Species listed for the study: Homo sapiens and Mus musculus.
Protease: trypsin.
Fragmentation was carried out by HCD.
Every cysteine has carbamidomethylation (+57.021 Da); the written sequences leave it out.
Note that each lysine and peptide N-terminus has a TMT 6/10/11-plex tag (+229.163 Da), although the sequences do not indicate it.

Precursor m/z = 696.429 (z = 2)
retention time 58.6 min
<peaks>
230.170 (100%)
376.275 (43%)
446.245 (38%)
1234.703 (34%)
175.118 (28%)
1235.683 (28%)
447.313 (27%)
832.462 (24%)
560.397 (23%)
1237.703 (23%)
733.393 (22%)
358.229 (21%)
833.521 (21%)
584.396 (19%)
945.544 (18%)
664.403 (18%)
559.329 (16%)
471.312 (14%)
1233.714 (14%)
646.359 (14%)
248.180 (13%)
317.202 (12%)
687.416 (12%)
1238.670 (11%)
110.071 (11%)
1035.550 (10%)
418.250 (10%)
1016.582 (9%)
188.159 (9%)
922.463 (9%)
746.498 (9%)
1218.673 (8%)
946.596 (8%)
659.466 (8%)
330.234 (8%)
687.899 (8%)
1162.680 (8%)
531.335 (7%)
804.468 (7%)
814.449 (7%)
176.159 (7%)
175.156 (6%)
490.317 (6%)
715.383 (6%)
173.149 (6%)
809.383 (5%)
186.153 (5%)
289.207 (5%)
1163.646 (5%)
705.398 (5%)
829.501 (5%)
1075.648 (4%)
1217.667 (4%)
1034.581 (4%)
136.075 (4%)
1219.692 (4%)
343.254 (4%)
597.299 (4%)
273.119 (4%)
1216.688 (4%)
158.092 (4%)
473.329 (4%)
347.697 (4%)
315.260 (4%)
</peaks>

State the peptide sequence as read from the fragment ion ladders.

The 2+ precursor at m/z 696.429 corresponds to a neutral mass of 1390.843 Da.

y ladder (C-terminus first), start = water + proton (19.018):
y1 376.275: +357.257 = K(+229.16)
y2 447.313: +71.038 = A
y3 560.397: +113.084 = L/I
y4 659.466: +99.069 = V
y5 746.498: +87.032 = S
y6 833.521: +87.023 = S
y8 1075.648: +242.127 = a gap that may be E + L/I (this step gives no order)
What remains between the final y ion and the whole peptide (MH+)? 316.20 = S with the terminal +229.16

b ladder (N-terminus first), start = proton (1.007):
b1 317.202: +316.195 = S with the terminal +229.16
b2 446.245: +129.043 = E
b3 559.329: +113.084 = L/I
b4 646.359: +87.030 = S
b5 733.393: +87.034 = S
b6 832.462: +99.069 = V
b7 945.544: +113.082 = L/I
b8 1016.582: +71.038 = A
MH+ less water exceeds the last b ion by 357.26, corresponding to K(+229.16)

Answer: the peptide is SEISSVLAK, with calculated mass 1390.844 Da. The mass differences alone cannot distinguish L from I.

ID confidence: 0.99
Labelled peaks:
ion	m/z
intact tag	230.170
y1	376.275
b2	446.245
y2	447.313
b6	832.462
y3	560.397
b5	733.393
y6	833.521
b7	945.544
b3	559.329
b4	646.359
b1	317.202
precursor-H2O²⁺	687.416
a2	418.250
b8	1016.582
y5	746.498
y4	659.466
y4²⁺	330.234
a3	531.335
a6	804.468
b6-H2O	814.449
b5-H2O	715.383
a1	289.207
a5	705.398
y8	1075.648